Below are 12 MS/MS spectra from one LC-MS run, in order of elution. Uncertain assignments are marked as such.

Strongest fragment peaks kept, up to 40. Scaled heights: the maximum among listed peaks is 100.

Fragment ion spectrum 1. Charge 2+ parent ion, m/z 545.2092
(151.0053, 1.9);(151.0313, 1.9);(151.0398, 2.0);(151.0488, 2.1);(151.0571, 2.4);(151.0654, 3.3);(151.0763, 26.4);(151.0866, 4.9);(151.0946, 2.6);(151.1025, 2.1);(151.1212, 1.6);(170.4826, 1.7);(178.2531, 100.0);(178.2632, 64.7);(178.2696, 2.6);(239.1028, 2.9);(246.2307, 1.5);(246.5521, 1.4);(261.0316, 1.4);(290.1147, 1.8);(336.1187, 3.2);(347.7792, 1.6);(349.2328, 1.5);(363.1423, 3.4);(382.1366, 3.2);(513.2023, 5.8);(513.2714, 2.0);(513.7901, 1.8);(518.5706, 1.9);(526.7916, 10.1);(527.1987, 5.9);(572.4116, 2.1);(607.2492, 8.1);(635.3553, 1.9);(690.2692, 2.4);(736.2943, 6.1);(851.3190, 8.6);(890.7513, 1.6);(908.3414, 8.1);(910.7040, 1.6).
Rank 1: DEHPQEDGY
Conf.: good
Fragment assignments: y2 239.1028, y3-H2O 336.1187, b3 382.1366, b5 607.2492, y6-H2O 690.2692, b6 736.2943, b7 851.3190, b8 908.3414

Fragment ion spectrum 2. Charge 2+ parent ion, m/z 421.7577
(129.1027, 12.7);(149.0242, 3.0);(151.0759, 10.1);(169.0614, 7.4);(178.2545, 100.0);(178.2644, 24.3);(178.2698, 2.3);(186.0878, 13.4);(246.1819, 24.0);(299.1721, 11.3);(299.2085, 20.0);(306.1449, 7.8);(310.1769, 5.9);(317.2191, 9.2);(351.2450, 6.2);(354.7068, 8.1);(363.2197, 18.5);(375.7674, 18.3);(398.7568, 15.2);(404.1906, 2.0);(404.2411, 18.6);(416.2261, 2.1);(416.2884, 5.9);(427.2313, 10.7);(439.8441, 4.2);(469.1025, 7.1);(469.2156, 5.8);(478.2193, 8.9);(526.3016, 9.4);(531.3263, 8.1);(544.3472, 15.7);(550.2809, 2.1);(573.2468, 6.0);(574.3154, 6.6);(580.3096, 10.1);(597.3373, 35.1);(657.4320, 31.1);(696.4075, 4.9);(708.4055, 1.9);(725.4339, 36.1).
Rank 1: GQLQVAKV
Conf.: firm
Fragment assignments: b2-NH3 169.0614, b2 186.0878, y2 246.1819, b3 299.1721, y3-H2O 299.2085, y3 317.2191, b7-NH3^2 354.7068, b7^2 363.2197, y4 416.2884, b4 427.2313, b5 526.3016, y5 544.3472, b6-NH3 580.3096, b6 597.3373, y6 657.4320, b7-NH3 708.4055, b7 725.4339

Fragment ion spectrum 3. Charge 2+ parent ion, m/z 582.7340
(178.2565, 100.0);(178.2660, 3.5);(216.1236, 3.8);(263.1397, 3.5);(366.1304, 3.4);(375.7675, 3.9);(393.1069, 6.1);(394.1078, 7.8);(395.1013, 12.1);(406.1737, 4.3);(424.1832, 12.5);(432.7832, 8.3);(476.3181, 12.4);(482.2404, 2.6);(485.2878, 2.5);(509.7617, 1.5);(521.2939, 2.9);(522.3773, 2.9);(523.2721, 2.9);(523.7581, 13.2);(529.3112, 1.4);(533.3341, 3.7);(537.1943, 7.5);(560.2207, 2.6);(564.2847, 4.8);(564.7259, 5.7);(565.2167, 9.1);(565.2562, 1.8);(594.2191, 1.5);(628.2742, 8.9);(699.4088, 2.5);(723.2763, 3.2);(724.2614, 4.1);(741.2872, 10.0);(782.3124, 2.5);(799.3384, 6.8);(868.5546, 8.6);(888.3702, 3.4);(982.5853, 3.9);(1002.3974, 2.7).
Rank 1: SDYGNGFGGFGS
Conf.: good
Fragment assignments: b3 366.1304, y5-H2O 406.1737, y5 424.1832, b5 537.1943, b6 594.2191, y7 628.2742, b7-H2O 723.2763, b7-NH3 724.2614, b7 741.2872, y9-NH3 782.3124, y9 799.3384, b10 1002.3974

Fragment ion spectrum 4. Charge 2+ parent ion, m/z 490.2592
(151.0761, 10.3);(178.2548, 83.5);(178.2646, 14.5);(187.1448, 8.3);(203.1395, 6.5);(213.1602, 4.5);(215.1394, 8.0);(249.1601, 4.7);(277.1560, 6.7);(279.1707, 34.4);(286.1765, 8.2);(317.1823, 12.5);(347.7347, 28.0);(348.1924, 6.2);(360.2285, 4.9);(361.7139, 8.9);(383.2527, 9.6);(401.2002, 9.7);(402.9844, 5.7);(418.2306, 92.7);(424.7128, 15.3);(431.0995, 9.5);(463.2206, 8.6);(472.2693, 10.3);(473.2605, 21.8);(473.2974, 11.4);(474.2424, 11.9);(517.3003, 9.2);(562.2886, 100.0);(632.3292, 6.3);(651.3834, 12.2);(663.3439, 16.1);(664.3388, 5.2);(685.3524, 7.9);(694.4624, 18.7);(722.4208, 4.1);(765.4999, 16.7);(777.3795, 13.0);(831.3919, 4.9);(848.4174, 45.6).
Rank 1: YLADVTNAL
Conf.: firm
Fragment assignments: y2 203.1395, a2 249.1601, b2 277.1560, y3 317.1823, b3 348.1924, y4-NH3 401.2002, y4 418.2306, b4 463.2206, y5 517.3003, b5 562.2886, y6 632.3292, y7-H2O 685.3524, b7 777.3795, b8-NH3 831.3919, b8 848.4174

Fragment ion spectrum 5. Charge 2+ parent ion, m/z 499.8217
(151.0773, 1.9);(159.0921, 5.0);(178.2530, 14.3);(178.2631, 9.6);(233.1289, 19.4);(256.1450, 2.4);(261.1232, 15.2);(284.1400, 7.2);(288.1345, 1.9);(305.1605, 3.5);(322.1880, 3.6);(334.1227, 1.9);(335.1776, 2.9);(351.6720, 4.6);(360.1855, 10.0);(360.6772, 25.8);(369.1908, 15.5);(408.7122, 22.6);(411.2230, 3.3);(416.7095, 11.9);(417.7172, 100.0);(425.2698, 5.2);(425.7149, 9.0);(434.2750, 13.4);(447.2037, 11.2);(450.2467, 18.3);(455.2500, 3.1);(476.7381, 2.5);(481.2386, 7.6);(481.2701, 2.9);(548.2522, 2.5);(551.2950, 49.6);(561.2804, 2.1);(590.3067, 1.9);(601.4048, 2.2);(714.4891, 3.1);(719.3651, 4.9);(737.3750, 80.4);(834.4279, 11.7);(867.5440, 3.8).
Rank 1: RLQLSLGVI
Conf.: tentative
Other candidates: GQVLLLRSL - speculative; GQVLTVLRI - speculative
Another sequence also explains some of the peaks.
Fragment assignments, taking the likeliest candidate: b8-H2O^2 425.2698, b8^2 434.2750, b8 867.5440

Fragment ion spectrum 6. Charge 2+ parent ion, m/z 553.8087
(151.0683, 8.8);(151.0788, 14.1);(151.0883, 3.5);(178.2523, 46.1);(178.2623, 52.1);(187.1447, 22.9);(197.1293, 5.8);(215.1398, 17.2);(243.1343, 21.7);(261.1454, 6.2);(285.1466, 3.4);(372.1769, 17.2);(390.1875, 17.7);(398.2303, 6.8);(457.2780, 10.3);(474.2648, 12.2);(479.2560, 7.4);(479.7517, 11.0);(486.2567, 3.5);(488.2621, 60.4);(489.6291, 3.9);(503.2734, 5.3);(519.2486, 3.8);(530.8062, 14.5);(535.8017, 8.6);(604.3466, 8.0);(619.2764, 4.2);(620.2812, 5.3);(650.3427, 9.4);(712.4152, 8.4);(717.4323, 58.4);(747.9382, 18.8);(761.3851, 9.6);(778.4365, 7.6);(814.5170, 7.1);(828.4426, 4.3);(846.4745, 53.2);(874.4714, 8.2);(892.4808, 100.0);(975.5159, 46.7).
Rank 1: TLNKFIEEL
Conf.: firm
Fragment assignments: a2 187.1447, b2-H2O 197.1293, b2 215.1398, y2-H2O 243.1343, y2 261.1454, y3-H2O 372.1769, y3 390.1875, b4 457.2780, b8-H2O^2 479.2560, b8-NH3^2 479.7517, b8^2 488.2621, y4 503.2734, internal FIEE 519.2486, b5 604.3466, y5 650.3427, b6 717.4323, y6 778.4365, b7 846.4745, y7-H2O 874.4714, y7 892.4808, b8 975.5159

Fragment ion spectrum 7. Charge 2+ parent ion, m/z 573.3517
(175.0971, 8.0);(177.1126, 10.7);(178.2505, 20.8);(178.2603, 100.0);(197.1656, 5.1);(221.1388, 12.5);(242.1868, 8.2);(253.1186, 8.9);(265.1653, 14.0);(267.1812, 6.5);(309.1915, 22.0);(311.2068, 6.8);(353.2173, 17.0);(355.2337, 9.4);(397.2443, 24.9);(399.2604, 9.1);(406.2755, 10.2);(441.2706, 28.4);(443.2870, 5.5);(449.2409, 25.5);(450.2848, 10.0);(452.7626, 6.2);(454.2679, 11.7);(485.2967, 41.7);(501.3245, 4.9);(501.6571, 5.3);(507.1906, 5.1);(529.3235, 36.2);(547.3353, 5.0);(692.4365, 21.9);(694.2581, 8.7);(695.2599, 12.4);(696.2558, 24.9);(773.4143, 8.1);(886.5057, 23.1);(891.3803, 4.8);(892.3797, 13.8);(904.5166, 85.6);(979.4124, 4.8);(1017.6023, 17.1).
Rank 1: KLPDFLTAKL
Conf.: good
Fragment assignments: b2 242.1868, y8^2 452.7626, b4 454.2679, y6 692.4365, b8 886.5057, y8 904.5166, y9 1017.6023

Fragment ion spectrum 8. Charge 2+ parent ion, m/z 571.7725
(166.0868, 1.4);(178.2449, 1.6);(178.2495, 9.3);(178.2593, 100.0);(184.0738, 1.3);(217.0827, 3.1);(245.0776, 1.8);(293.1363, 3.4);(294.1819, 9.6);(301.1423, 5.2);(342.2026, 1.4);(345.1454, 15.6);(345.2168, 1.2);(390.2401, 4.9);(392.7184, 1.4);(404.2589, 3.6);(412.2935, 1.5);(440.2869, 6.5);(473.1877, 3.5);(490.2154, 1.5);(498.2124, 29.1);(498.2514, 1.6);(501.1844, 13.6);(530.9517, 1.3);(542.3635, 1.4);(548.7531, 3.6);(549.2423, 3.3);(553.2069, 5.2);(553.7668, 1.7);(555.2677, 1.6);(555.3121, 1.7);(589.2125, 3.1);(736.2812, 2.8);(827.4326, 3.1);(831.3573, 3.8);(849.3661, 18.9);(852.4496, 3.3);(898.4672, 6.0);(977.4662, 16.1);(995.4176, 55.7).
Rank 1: DEADSAFLKF
Conf.: firm
Fragment assignments: y1 166.0868, a2 217.0827, b2 245.0776, y2 294.1819, y3-NH3 390.2401, b6 589.2125, b7 736.2812, y7 827.4326, b8-H2O 831.3573, b8 849.3661, y8 898.4672, b9 977.4662

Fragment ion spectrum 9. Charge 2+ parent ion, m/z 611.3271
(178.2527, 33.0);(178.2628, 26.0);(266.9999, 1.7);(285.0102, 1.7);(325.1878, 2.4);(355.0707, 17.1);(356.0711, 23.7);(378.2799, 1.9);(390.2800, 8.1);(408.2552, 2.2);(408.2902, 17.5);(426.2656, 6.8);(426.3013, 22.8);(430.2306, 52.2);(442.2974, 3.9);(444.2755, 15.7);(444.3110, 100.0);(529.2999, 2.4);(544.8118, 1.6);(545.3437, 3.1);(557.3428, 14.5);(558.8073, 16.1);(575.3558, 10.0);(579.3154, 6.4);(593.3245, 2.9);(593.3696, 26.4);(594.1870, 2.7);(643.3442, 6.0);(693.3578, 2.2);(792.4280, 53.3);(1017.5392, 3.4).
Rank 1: DLGPPVNVPQVS
Conf.: good
Fragment assignments: internal VPQ 325.1878, y4 430.2306, y5 529.2999, b6 579.3154, y6 643.3442, b7 693.3578, b8 792.4280, b10 1017.5392

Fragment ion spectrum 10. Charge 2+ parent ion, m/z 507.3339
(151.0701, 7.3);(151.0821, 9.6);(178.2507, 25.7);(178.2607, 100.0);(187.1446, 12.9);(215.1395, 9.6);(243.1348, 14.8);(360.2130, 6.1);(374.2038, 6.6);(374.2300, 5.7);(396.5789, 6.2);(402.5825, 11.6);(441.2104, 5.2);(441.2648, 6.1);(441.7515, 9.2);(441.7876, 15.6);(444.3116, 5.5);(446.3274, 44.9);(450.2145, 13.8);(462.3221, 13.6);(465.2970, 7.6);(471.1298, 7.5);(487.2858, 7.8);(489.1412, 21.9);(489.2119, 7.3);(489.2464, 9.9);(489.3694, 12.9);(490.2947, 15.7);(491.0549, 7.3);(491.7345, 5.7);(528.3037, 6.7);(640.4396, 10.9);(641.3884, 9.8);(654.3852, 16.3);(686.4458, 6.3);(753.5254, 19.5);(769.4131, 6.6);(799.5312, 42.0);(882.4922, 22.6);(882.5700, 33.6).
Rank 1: TLLKALLEI
Conf.: good
Fragment assignments: a2 187.1446, b2 215.1395, y2-H2O 243.1348, y3 374.2300, b8^2 441.7876, b6 640.4396, y6 686.4458, b7 753.5254, y7 799.5312, b8 882.5700

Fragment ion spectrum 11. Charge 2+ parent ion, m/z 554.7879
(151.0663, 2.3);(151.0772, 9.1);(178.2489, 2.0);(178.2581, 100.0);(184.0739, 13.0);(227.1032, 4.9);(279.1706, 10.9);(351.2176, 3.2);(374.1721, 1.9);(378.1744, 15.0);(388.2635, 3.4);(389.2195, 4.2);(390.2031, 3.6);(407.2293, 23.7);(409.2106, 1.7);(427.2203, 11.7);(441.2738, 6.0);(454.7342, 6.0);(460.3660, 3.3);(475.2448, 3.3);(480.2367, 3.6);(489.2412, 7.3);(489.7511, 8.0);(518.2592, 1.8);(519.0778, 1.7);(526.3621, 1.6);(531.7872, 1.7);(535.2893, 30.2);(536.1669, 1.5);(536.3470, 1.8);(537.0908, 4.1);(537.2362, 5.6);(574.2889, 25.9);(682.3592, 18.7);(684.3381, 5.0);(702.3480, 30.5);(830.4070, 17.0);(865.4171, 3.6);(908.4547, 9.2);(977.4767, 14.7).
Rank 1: SLPEFQQFL
Conf.: firm
Fragment assignments: internal PE 227.1032, y2 279.1706, internal PEF 374.1721, y3-H2O 389.2195, y3-NH3 390.2031, y3 407.2293, b4-H2O 409.2106, b4 427.2203, y4-NH3 518.2592, y4 535.2893, b5 574.2889, y5 682.3592, b6-H2O 684.3381, b6 702.3480, b7 830.4070, y7 908.4547, b8 977.4767

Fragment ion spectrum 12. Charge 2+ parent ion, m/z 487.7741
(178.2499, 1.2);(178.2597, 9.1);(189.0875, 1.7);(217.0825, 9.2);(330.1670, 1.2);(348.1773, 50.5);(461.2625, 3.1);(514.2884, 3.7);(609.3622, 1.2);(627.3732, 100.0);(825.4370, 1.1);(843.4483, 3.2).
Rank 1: AITDLISEL
Conf.: good
Fragment assignments: internal TD-CO 189.0875, internal TD 217.0825, y3-H2O 330.1670, y3 348.1773, y4 461.2625, b5 514.2884, b6-H2O 609.3622, b6 627.3732, b8-H2O 825.4370, b8 843.4483

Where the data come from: Species of origin: Homo sapiens. Experimental condition: material: brain tumor tissue; clinical group: medulloblastoma; extract: HLA class I immunoprecipitation (W6/32). The experiment did not involve protease digestion of the sample. Instrument: Orbitrap Fusion Lumos (fragmentation by CID).